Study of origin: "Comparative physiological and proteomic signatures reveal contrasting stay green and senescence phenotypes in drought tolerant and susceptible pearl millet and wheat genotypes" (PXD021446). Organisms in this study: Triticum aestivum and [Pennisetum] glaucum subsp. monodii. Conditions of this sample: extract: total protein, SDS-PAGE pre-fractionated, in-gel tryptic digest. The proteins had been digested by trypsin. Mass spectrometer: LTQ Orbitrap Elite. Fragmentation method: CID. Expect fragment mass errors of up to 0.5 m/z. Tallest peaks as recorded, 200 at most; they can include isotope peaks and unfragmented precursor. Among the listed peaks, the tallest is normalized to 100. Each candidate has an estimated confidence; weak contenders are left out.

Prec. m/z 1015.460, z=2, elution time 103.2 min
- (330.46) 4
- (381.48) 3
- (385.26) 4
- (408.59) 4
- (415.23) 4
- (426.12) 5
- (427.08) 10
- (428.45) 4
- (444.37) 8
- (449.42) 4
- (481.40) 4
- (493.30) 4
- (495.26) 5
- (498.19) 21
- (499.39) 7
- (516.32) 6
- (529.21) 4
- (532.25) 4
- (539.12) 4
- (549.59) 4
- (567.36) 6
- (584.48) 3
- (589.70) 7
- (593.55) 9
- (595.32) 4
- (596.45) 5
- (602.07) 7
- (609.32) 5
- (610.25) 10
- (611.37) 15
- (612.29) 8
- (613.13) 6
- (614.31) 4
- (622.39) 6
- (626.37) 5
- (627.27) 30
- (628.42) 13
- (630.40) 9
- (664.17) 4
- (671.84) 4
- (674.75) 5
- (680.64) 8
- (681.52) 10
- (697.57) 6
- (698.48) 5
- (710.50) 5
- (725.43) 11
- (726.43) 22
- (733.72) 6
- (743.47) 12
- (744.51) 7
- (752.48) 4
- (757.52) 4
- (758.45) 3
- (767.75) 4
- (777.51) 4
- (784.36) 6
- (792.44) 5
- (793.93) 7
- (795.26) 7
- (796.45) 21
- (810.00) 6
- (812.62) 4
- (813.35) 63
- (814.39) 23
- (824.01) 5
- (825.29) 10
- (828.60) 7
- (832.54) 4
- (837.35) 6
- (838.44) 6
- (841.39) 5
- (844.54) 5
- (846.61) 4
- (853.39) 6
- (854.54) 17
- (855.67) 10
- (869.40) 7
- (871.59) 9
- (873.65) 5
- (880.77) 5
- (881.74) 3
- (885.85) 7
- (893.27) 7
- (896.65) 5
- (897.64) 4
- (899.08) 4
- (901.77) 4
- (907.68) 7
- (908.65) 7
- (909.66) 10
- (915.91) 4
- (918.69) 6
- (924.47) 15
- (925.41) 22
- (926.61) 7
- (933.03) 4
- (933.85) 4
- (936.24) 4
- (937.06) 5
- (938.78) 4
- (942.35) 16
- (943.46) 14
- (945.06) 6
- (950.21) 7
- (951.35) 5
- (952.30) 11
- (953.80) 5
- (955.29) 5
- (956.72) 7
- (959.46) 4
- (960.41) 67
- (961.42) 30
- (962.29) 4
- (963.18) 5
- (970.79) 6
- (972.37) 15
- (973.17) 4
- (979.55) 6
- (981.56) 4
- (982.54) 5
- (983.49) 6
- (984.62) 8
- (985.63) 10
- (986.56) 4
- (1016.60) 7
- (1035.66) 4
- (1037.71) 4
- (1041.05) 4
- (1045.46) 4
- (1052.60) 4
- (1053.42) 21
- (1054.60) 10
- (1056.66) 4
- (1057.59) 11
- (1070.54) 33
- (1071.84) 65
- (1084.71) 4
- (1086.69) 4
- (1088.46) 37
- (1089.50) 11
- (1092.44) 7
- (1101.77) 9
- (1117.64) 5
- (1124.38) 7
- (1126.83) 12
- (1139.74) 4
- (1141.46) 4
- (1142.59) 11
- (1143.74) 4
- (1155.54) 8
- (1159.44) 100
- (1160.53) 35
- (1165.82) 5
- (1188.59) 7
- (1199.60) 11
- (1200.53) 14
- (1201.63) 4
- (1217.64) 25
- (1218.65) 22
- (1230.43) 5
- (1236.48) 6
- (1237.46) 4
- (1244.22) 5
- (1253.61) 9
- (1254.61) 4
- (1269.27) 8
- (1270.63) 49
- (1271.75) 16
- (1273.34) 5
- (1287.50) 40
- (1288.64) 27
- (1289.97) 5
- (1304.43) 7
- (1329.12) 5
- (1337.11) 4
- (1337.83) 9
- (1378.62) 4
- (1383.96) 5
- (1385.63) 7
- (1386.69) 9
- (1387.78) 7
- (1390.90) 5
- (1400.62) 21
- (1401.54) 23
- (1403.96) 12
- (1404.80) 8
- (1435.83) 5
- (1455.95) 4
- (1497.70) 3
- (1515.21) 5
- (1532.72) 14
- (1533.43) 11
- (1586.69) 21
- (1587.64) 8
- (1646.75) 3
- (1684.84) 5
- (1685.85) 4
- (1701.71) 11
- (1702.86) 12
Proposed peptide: NTIDWLQAQFWENNHN 0.99
Mods: none
Molecular formula: C91H124N26O28
Intensity explained: 49%
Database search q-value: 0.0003
Order not shown by the fragments: N1-I3, N14-N16
Fragment ions: b4-18 = 426.12, y4 = 498.19, y4 M+1 = 499.39, y5-17 = 610.25, y5 = 627.27, y5 M+1 = 628.42, b5 = 630.40, b6-18 = 725.43, b6-17 = 726.43, b6 = 743.47, b6 M+1 = 744.51, y6 = 813.35, y6 M+1 = 814.39, b7-18 = 853.39, b7-17 = 854.54, b7-17 M+1 = 855.67, b8-18 = 924.47, b8-17 = 925.41, b8-17 M+1 = 926.61, y7-18 or b8 = 942.35, y7 = 960.41, y7 M+1 = 961.42, b9-18 = 1052.60, b9-17 = 1053.42, b9-17 M+1 = 1054.60, b9 = 1070.54, y8 = 1088.46, y8 M+1 = 1089.50, y9-18 = 1141.46, y9 = 1159.44, y9 M+1 = 1160.53, b10-18 = 1199.60, b10-17 = 1200.53, b10-17 M+1 = 1201.63, b10 = 1217.64, b10 M+1 = 1218.65, y10 = 1287.50, y10 M+1 = 1288.64, b11-18 = 1385.63, b11-17 = 1386.69, b11-17 M+1 = 1387.78, y11 = 1400.62, y11 M+1 = 1401.54, b12 = 1532.72, y12 = 1586.69, y12 M+1 = 1587.64, b13 = 1646.75, y13 = 1701.71, y13 M+1 = 1702.86